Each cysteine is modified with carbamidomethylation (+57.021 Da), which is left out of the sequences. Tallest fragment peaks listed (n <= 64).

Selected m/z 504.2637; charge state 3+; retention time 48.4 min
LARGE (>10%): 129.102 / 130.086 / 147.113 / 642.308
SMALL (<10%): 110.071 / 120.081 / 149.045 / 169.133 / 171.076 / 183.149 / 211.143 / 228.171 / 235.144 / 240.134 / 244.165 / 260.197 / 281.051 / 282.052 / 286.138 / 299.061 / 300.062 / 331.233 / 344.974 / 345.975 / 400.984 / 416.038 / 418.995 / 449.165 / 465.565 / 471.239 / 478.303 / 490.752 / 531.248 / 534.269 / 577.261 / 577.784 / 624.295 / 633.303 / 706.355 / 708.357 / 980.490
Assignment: VKESSGSKDDFAIK
Confidence in the match: almost certain
Modifications: none
Chemical formula: C65H107N17O24
Calculated monoisotopic mass: 1509.7675 Da
Mass error: +1.2 ppm
Bond coverage: 10 of 13
Measured neutral mass: 1509.769 Da
Order taken from the database: G6-K8
Fragment ions:
120.081 F immonium
129.102 y1-H2O
130.086 y1-NH3
147.113 y1
211.143 b2-NH3
228.171 b2
260.197 y2
286.138 b6-NH3^2
331.233 y3
449.165 int. DDFA
471.239 y13^3
478.303 y4
490.752 y9^2
534.269 y10^2
577.784 y11^2
633.303 y12-H2O^2
642.308 y12^2
706.355 y13^2
708.357 y6
980.490 y9

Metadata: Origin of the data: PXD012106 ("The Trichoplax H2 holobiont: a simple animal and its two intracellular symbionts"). The sample material stems from Trichoplax sp. H2. Conditions of this sample: material: whole animals. The digesting enzyme was trypsin. Fragmentation by HCD; spectra measured on Q Exactive.